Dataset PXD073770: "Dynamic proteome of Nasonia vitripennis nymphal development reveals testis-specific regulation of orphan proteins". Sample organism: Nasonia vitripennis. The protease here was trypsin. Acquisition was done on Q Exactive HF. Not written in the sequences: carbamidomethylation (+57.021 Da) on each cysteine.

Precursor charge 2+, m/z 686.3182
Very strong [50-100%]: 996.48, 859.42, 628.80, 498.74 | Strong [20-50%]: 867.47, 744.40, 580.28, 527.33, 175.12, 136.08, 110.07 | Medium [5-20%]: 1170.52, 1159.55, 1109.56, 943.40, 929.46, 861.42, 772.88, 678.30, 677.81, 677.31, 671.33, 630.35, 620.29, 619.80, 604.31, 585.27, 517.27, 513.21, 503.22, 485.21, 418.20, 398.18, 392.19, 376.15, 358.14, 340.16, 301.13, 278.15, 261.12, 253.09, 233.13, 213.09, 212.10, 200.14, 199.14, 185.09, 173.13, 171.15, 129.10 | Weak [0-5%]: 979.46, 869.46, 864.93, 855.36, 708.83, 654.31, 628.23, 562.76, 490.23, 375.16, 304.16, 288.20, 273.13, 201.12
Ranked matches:
1) DPYHDNLVNER | 0.99
PTMs: none
Molecular formula: C58H86N18O21
Explained intensity: 73%
Bond coverage: 10 of 10
Stretches of unproven order: none
Peaks accounted for: H immonium at 110.07, Y immonium at 136.08, y1 at 175.12, a2 at 185.09, b2 at 213.09, int. PY-CO at 233.13, int. HD at 253.09, int. PY at 261.12, int. YH-CO at 273.13, int. YH at 301.13, y2 at 304.16, b3-H2O at 358.14, b3 at 376.15, int. PYH at 398.18, y3 at 418.20, a4 at 485.21, y8-NH3++ at 490.23, y8++ at 498.74, b4 at 513.21, y4 at 517.27, y9++ at 580.28, y10-H2O++ at 619.80, y10-NH3++ at 620.29, b5 at 628.23, y10++ at 628.80, y5 at 630.35, precursor-H2O++ at 677.31, precursor-NH3++ at 677.81, y6 at 744.40, b7 at 855.36, y7 at 859.42, y8-NH3 at 979.46, y8 at 996.48, y9 at 1159.55